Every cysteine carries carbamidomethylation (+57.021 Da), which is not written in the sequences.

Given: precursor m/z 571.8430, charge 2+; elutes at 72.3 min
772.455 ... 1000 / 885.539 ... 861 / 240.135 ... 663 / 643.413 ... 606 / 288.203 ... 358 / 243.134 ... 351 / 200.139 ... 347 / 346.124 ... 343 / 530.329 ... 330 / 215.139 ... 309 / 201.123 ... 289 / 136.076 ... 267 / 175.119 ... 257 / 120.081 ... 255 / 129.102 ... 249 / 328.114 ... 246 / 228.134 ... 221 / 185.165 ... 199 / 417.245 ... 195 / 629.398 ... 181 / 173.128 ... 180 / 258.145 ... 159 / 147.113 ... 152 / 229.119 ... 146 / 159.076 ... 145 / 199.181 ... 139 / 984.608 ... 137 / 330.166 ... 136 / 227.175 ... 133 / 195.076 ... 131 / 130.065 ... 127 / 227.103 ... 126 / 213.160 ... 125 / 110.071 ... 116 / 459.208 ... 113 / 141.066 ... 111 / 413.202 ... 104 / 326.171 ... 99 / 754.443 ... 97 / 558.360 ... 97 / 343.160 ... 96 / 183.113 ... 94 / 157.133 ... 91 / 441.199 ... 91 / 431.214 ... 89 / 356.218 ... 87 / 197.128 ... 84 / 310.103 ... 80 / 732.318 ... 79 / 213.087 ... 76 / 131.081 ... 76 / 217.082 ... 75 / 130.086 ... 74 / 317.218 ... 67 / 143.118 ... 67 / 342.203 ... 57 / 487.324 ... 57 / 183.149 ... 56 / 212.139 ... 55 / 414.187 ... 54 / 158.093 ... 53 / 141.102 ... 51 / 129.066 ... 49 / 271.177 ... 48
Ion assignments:
175.119,y1
288.203,y2
417.245,y3
530.329,y4
643.413,y5
772.455,y6
885.539,y7
984.608,y8
159.076,b2
258.145,b3
158.093,y1-NH3
271.177,y2-NH3
754.443,y6-H2O
141.066,b2-H2O
240.135,b3-H2O
131.081,a2
173.128,internal-TV-CO
183.113,internal-TV-H2O
185.165,internal-VL-CO
199.181,internal-LL-CO
201.123,internal-TV
213.160,internal-VL
215.139,internal-LE-CO
227.175,internal-LL
243.134,internal-LE
342.203,internal-VLE
356.218,internal-LEL
Top hit: GTVLELLEIR [0.99]
PTMs: none
Monoisotopic mass: 1141.6707 Da
Share of listed intensity explained: 60%
Bonds covered: 8 of 9
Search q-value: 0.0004
Neutral mass: 1141.671 Da
Stretches of unproven order: G1-T2

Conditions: Protease for the digest: trypsin. Spectra from Orbitrap Exploris 480, fragmentation method HCD.